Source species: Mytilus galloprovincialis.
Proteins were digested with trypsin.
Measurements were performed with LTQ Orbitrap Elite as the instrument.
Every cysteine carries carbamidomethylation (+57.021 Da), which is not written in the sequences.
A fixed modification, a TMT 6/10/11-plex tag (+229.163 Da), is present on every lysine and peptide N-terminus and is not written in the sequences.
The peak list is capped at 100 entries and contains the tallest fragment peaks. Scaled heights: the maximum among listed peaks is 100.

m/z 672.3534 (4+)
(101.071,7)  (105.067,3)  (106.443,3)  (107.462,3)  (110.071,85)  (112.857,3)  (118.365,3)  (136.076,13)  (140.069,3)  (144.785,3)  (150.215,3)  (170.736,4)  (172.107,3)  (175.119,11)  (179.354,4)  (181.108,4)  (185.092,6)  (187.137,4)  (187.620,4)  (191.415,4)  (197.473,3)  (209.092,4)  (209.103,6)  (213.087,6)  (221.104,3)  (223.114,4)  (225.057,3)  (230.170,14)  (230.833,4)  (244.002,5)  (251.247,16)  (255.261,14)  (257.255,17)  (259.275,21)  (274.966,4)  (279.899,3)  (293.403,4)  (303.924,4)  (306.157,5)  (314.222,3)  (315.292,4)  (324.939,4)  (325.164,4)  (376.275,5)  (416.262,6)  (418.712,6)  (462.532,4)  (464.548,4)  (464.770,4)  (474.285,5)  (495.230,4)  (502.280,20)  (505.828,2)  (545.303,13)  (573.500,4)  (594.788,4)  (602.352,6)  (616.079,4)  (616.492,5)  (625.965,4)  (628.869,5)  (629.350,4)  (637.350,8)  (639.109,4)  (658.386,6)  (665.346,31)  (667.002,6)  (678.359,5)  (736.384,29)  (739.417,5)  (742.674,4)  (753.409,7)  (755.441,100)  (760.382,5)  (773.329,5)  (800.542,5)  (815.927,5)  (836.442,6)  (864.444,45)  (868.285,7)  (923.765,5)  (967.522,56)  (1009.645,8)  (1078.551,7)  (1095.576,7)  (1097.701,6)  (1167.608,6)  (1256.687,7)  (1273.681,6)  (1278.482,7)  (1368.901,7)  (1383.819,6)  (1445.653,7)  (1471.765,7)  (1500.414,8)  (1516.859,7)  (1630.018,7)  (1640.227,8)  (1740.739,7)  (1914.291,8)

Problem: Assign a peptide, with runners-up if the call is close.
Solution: GNTYAQHTLPAHAQPDPIEIQR - 99%

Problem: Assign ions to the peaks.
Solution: Q immonium = 101.071, H immonium = 110.071, Y immonium = 136.076, y1+ = 175.119, internal AH-CO = 181.108, internal PD-CO = 185.092, internal AH = 209.103, internal PD = 213.087, tag ion = 230.170, internal PAH = 306.157, y3+ = 416.262, a3+ = 474.285, b3+ = 502.280, y4+ = 545.303, a4+ = 637.350, y5+ = 658.386, b4+ = 665.346, b5+ = 736.384, y6+ = 755.441, a6+ = 836.442, b6+ = 864.444, y8+ = 967.522, y9-NH3+ = 1078.551, y9+ = 1095.576, y13+ = 1471.765

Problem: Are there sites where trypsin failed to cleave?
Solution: No, none.